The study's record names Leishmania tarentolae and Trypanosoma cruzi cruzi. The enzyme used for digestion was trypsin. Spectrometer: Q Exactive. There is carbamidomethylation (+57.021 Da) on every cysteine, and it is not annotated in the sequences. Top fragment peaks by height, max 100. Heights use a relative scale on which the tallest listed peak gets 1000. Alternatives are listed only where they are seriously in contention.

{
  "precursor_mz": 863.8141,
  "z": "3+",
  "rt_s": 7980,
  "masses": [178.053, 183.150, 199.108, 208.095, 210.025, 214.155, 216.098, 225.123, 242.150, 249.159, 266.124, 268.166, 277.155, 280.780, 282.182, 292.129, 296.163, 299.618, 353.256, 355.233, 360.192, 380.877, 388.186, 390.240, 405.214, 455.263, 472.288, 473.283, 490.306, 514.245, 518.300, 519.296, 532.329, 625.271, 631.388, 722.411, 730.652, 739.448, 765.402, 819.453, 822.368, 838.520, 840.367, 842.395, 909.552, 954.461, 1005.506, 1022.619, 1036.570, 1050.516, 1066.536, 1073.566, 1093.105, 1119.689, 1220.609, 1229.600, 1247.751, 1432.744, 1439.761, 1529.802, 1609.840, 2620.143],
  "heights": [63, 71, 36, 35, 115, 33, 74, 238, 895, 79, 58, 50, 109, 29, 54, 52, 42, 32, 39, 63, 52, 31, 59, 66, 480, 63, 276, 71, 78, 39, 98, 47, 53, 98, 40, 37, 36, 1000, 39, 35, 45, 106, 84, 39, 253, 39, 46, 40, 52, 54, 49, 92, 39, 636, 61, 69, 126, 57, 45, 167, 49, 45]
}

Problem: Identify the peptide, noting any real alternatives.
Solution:
* LQYLLNTPFDHQPIAVPAVPTVR | 99%

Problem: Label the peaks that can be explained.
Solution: int. TP = 199.108 | a2 = 214.155 | int. NT = 216.098 | b2-NH3 = 225.123 | b2 = 242.150 | int. YL-CO = 249.159 | int. HQ = 266.124 | int. AVP = 268.166 | int. YL = 277.155 | int. PIA = 282.182 | int. QY = 292.129 | b3-NH3 = 388.186 | int. YLL = 390.240 | b3 = 405.214 | y4-NH3 = 455.263 | y4 = 472.288 | a4 = 490.306 | b4 = 518.300 | int. PFDHQ = 625.271 | b5 = 631.388 | y7 = 739.448 | y8 = 838.520 | y9 = 909.552 | y19 2+ = 1036.570 | b9-NH3 = 1073.566 | y20 2+ = 1093.105 | y11 = 1119.689 | y12 = 1247.751